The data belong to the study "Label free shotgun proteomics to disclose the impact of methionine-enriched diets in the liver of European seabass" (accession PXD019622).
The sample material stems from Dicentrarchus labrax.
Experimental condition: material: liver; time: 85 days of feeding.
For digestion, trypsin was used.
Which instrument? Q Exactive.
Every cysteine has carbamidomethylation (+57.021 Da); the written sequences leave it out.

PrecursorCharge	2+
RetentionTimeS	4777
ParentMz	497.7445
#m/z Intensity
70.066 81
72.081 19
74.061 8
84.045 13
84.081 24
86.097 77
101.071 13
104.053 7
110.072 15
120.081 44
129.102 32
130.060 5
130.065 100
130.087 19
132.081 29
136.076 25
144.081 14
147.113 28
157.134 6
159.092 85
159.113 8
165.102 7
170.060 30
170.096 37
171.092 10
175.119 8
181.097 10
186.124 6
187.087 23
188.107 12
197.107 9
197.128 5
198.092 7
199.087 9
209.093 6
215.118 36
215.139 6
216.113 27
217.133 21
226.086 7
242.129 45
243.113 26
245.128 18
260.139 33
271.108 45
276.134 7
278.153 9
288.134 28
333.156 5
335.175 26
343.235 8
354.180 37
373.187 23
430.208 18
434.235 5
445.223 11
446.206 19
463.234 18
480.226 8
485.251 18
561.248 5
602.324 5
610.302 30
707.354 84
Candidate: WTPFQGMK, 99%
Molecular formula: C47H67N11O11S | Intensity explained: 48% | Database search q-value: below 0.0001 | Protein: Multifunctional protein CAD (cad, A0A8C4HKD8) | Residues: 1783-1790 | Species: Dicentrarchus labrax | Residues the ladder does not order: W1-T2
Labelled peaks: 70.066 = P immonium, 74.061 = T immonium, 84.045 = Q-NH3 immonium, 84.081 = K-NH3 immonium, 101.071 = Q immonium, 104.053 = M immonium, 120.081 = F immonium, 129.102 = y1-H2O, 130.087 = y1-NH3, 147.113 = y1, 159.092 = W immonium, 260.139 = a2, 278.153 = y2, 288.134 = b2, 333.156 = internal FQG, 335.175 = y3, 354.180 = y6++, 373.187 = internal PFQ, 430.208 = internal PFQG, 445.223 = y4-H2O, 446.206 = y4-NH3, 463.234 = y4, 561.248 = internal PFQGM, 610.302 = y5, 707.354 = y6